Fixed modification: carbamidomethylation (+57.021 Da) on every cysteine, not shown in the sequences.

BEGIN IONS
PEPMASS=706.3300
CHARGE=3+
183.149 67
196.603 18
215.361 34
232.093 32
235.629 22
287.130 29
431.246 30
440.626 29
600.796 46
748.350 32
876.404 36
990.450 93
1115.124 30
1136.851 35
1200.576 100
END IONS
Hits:
1) HNNM[Oxidation]ASFVRQLNM[Oxidation]YGFR 0.60
Observed mass: 2115.968 Da
Peak annotations: 600.796 [y9^2+], 876.404 [y14^2+], 990.450 [y16^2+], 1200.576 [y9]

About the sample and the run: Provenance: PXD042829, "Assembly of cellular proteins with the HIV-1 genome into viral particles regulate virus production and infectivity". This sample is of Homo sapiens origin. Conditions of this sample: strain: Jurkat Flp-In T-REx; material: GFP-trap immunoprecipitate from cell lysate. Proteolysis was carried out with trypsin. Mass spectrometer: Q Exactive. Note that fragments of known charge are reported as if singly charged.